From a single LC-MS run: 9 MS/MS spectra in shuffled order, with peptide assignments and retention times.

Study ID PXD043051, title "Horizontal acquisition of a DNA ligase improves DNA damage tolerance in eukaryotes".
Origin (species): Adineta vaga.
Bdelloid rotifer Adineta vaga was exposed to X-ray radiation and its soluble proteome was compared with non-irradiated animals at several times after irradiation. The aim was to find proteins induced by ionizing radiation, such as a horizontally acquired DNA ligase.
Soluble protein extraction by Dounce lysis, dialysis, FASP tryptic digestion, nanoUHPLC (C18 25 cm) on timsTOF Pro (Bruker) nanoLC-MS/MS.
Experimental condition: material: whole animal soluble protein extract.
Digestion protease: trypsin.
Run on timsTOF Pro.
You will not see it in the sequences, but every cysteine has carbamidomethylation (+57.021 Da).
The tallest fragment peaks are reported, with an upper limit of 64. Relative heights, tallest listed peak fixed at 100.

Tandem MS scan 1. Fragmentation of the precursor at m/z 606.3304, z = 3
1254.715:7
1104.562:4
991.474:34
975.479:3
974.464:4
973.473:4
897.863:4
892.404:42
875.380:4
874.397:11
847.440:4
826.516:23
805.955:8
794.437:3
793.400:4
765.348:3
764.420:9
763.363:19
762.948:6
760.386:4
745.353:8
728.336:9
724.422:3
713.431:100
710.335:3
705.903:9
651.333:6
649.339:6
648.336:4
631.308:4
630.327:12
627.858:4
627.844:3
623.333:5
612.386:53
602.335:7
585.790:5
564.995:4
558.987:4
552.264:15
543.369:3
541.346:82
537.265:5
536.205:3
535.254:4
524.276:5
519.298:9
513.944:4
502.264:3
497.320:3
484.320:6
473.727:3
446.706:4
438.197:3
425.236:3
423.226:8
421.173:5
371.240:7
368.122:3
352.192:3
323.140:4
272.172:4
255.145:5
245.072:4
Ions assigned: 272.172 [y2]; 371.240 [y3]; 484.320 [y4]; 541.346 [y5]; 612.386 [y6]; 713.431 [y7]; 826.516 [y8]; 438.197 [b4]; 535.254 [b5]; 648.336 [b6]; 763.363 [b7]; 892.404 [b8]; 991.474 [b9]; 1104.562 [b10]; 255.145 [y2-NH3]; 421.173 [b4-NH3]; 630.327 [b6-H2O]; 631.308 [b6-NH3]; 745.353 [b7-H2O]; 874.397 [b8-H2O]; 875.380 [b8-NH3]; 423.226 [int. PPID]; 552.264 [int. PPIDE]; 651.333 [int. PPIDEV]
Sequences that fit:
- EPNPPIDEVITAGIVPR (0.99)
Recorded at 78.5 min

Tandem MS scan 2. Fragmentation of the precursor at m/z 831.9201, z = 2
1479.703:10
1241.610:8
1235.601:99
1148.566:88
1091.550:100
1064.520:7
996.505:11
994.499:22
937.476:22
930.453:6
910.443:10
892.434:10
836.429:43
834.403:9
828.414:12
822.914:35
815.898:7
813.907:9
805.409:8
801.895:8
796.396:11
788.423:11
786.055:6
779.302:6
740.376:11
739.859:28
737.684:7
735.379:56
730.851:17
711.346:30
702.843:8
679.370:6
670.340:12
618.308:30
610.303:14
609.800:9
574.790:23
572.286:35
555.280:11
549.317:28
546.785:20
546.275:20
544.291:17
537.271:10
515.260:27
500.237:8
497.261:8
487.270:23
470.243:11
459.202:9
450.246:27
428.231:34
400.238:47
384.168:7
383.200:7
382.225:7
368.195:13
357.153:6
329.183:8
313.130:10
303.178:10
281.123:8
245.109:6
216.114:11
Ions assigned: 303.178 [y2]; 450.246 [y3]; 549.317 [y4]; 735.379 [y6]; 836.429 [y7]; 937.476 [y8]; 994.499 [y9]; 1091.550 [y10]; 546.275 [y10++]; 1148.566 [y11]; 574.790 [y11++]; 1235.601 [y12]; 618.308 [y12++]; 711.346 [y13++]; 739.859 [y14++]; 796.396 [y15++]; 428.231 [b4]; 515.260 [b5]; 572.286 [b6]; 537.271 [y10-H2O++]; 609.800 [y12-NH3++]; 730.851 [y14-H2O++]; 910.443 [b10-H2O]; 400.238 [a4]; 487.270 [a5]; 544.291 [a6]; 822.914 [precursor-H2O++]; 610.303 [y12-NH3++ 13C]
Sequences that fit:
- ALGWSGPGTTGEVFQR (0.99)
Recorded at 58.1 min

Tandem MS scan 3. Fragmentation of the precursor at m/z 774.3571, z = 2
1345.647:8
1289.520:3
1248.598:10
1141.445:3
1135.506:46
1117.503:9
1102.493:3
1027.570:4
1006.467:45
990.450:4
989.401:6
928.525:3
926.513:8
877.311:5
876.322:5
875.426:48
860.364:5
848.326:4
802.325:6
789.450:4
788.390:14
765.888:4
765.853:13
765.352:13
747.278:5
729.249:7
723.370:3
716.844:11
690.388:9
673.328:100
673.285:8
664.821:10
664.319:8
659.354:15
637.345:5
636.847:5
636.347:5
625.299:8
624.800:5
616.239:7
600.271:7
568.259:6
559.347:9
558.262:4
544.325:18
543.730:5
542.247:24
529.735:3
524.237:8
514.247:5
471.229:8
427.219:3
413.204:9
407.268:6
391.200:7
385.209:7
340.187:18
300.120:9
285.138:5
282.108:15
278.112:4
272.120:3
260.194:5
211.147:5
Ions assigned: 407.268 [y3]; 544.325 [y4]; 659.354 [y5]; 788.390 [y6]; 875.426 [y7]; 1006.467 [y8]; 1135.506 [y9]; 568.259 [y9++]; 1248.598 [y10]; 624.800 [y10++]; 1345.647 [y11]; 673.328 [y11++]; 716.844 [y12++]; 300.120 [b3]; 413.204 [b4]; 542.247 [b5]; 673.285 [b6]; 1141.445 [b10]; 1117.503 [y9-H2O]; 664.319 [y11-H2O++]; 282.108 [b3-H2O]; 524.237 [b5-H2O]; 385.209 [a4]; 765.352 [precursor-H2O++]; 285.138 [int. HF]; 340.187 [int. PIE]; 427.219 [int. SPIE]; 471.229 [int. PIEM]; 558.262 [int. PIEMS]; 664.821 [y11-H2O++ 13C]; 765.853 [precursor-H2O++ 13C]
Sequences that fit:
- DSPIEMSEDHFIK (0.99)
Recorded at 51.8 min

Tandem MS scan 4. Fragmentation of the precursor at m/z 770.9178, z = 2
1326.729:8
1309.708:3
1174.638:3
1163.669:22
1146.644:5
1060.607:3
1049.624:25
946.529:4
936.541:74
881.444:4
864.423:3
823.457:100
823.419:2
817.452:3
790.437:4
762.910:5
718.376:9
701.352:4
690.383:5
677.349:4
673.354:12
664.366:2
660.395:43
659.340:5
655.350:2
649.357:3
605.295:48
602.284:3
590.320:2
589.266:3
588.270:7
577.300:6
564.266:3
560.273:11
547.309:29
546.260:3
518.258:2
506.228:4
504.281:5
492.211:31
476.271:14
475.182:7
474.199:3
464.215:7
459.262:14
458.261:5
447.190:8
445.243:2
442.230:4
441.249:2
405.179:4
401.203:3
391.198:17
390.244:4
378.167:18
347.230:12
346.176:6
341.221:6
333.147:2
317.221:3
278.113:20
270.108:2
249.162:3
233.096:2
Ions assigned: 347.230 [y3]; 476.271 [y4]; 547.309 [y5]; 660.395 [y6]; 823.457 [y7]; 936.541 [y8]; 1049.624 [y9]; 1163.669 [y10]; 1326.729 [y11]; 378.167 [b3]; 492.211 [b4]; 605.295 [b5]; 718.376 [b6]; 881.444 [b7]; 458.261 [y4-H2O]; 1146.644 [y10-NH3]; 1309.708 [y11-NH3]; 655.350 [y11-NH3++]; 474.199 [b4-H2O]; 475.182 [b4-NH3]; 588.270 [b5-NH3]; 701.352 [b6-NH3]; 864.423 [b7-NH3]; 464.215 [a4]; 577.300 [a5]; 690.383 [a6]; 278.113 [int. YN]; 341.221 [int. NLI]; 391.198 [int. YNL]; 401.203 [int. LAES]; 504.281 [int. YNLI]
Sequences that fit:
- DVYNLIYLAESLK (0.99)
Recorded at 96.1 min

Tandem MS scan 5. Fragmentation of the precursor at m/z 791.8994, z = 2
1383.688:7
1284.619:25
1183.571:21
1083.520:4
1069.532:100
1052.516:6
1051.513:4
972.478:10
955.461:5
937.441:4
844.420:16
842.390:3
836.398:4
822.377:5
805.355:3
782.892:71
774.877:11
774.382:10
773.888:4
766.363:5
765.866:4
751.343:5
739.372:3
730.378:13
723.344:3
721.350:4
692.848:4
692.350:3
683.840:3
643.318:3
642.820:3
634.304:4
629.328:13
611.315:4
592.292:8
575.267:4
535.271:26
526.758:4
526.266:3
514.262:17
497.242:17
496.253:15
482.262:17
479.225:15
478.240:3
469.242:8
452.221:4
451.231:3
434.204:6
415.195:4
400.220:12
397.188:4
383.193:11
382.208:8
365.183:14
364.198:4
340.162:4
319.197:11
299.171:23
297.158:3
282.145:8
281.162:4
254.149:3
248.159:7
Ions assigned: 248.159 [y2]; 319.197 [y3]; 482.262 [y4]; 629.328 [y5]; 730.378 [y6]; 844.420 [y7]; 972.478 [y8]; 1069.532 [y9]; 535.271 [y9++]; 1183.571 [y10]; 592.292 [y10++]; 1284.619 [y11]; 642.820 [y11++]; 1383.688 [y12]; 692.350 [y12++]; 299.171 [b3]; 400.220 [b4]; 514.262 [b5]; 611.315 [b6]; 739.372 [b7]; 955.461 [y8-NH3]; 1051.513 [y9-H2O]; 1052.516 [y9-NH3]; 526.266 [y9-H2O++]; 526.758 [y9-NH3++]; 634.304 [y11-NH3++]; 683.840 [y12-NH3++]; 281.162 [b3-H2O]; 282.145 [b3-NH3]; 382.208 [b4-H2O]; 383.193 [b4-NH3]; 496.253 [b5-H2O]; 497.242 [b5-NH3]; 836.398 [b8-NH3]; 937.441 [b9-NH3]; 1083.520 [b10-H2O]; 782.892 [precursor-H2O++]; 340.162 [int. NPQ]; 751.343 [int. PQNTFY]; 643.318 [y11++ 13C]; 692.848 [y12++ 13C]
Sequences that fit:
- QAVTNPQNTFYATK (0.99)
Recorded at 32.8 min

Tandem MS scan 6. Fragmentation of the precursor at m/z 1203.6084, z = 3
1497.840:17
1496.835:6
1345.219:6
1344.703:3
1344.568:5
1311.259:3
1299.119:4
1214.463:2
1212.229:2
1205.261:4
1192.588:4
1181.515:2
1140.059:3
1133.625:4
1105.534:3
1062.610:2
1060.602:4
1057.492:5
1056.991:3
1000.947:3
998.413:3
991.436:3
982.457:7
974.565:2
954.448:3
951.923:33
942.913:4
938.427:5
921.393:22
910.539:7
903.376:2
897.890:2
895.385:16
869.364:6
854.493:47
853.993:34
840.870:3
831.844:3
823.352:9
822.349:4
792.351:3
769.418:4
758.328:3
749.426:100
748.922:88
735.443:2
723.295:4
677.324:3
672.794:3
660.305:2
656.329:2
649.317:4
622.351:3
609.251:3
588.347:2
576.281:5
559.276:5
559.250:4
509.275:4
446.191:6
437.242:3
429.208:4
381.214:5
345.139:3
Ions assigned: 381.214 [y3]; 509.275 [y4]; 622.351 [y5]; 735.443 [y6]; 1060.602 [y9]; 1496.835 [y13]; 748.922 [y13++]; 853.993 [y15++]; 910.539 [y16++]; 974.565 [y17++]; 1344.703 [y23++]; 429.208 [b5]; 576.281 [b6]; 677.324 [b7]; 792.351 [b8]; 921.393 [b9]; 1181.515 [b11]; 1344.568 [b12]; 559.250 [b6-NH3]; 660.305 [b7-NH3]; 903.376 [b9-H2O]; 345.139 [int. SEQ]; 437.242 [int. IPPE]; 446.191 [int. TSEQ]; 649.317 [int. PPELPD]; 749.426 [y13++ 13C]; 854.493 [y15++ 13C]
Sequences that fit:
- ATAANFTDEPYYTSEQIPIPPELPDILLQFSK (0.99)
Recorded at 99.3 min

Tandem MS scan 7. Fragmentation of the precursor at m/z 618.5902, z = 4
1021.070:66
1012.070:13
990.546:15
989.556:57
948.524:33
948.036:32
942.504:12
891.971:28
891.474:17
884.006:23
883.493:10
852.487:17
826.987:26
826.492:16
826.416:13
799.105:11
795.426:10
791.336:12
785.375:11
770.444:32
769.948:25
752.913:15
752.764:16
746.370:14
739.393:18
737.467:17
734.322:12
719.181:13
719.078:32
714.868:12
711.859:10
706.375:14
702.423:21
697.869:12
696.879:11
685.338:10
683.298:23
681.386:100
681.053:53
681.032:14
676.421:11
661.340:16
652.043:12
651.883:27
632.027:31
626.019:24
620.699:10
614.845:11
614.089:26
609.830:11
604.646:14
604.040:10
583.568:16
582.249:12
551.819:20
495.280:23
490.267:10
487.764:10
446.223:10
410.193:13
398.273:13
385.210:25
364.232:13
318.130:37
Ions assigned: 737.467 [y6]; 852.487 [y7]; 989.556 [y8]; 495.280 [y8++]; 551.819 [y9++]; 651.883 [y11++]; 769.948 [y13++]; 826.492 [y14++]; 883.493 [y15++]; 632.027 [y16+++]; 1021.070 [y17++]; 681.053 [y17+++]; 795.426 [y20+++]; 318.130 [b3]; 1012.070 [y17-H2O++]; 614.089 [precursor-H2O++++]; 364.232 [int. LIH]; 490.267 [int. TIFQ]; 681.386 [y17+++ 13C]; 770.444 [y13++ 13C]; 826.987 [y14++ 13C]
Sequences that fit:
- SETIFQNLHVSLIHDNLHLLK (0.99)
Recorded at 73.6 min

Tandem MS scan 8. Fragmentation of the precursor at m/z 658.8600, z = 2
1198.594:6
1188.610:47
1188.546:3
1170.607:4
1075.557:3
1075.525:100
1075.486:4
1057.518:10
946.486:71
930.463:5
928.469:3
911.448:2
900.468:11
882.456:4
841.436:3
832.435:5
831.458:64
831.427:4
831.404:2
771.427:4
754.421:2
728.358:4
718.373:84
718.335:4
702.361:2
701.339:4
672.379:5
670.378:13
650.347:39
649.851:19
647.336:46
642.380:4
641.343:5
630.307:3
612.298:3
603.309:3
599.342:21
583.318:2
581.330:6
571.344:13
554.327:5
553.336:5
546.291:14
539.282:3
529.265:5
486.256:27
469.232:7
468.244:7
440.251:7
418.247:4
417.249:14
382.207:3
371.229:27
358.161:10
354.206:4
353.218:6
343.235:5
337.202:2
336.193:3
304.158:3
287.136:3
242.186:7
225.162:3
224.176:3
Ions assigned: 304.158 [y2]; 417.249 [y3]; 546.291 [y4]; 647.336 [y5]; 718.373 [y6]; 831.458 [y7]; 946.486 [y8]; 1075.525 [y9]; 1188.610 [y10]; 242.186 [b2]; 371.229 [b3]; 486.256 [b4]; 599.342 [b5]; 670.378 [b6]; 771.427 [b7]; 900.468 [b8]; 287.136 [y2-NH3]; 529.265 [y4-NH3]; 630.307 [y5-NH3]; 701.339 [y6-NH3]; 928.469 [y8-H2O]; 1057.518 [y9-H2O]; 1170.607 [y10-H2O]; 224.176 [b2-H2O]; 225.162 [b2-NH3]; 353.218 [b3-H2O]; 354.206 [b3-NH3]; 468.244 [b4-H2O]; 469.232 [b4-NH3]; 581.330 [b5-H2O]; 882.456 [b8-H2O]; 343.235 [a3]; 571.344 [a5]; 642.380 [a6]; 649.851 [precursor-H2O++]; 650.347 [precursor-NH3++]; 358.161 [int. LED]
Sequences that fit:
- KLEDLATELER (0.99)
Recorded at 47.2 min

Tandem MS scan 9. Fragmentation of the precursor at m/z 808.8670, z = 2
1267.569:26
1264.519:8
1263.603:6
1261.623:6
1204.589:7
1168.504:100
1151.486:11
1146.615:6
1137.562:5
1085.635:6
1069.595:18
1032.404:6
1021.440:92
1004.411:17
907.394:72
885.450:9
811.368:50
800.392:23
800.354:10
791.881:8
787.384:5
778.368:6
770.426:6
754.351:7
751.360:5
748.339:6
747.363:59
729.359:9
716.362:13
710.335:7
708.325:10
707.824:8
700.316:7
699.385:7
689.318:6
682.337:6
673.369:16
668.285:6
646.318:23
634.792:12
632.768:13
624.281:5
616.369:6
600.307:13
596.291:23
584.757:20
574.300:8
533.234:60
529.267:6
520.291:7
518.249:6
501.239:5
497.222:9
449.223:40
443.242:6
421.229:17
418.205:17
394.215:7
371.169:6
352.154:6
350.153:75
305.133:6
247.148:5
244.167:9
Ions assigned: 418.205 [y3]; 533.234 [y4]; 646.318 [y5]; 747.363 [y6]; 907.394 [y7]; 1021.440 [y8]; 1168.504 [y9]; 584.757 [y9++]; 1267.569 [y10]; 707.824 [y11++]; 350.153 [b3]; 449.223 [b4]; 596.291 [b5]; 710.335 [b6]; 729.359 [y6-H2O]; 1004.411 [y8-NH3]; 1151.486 [y9-NH3]; 421.229 [a4]; 682.337 [a6]; 800.354 [precursor-NH3++]; 394.215 [int. FVF]; 708.325 [y11++ 13C]
Sequences that fit:
- AMFVFNCTIDENR (0.99)
Recorded at 63.1 min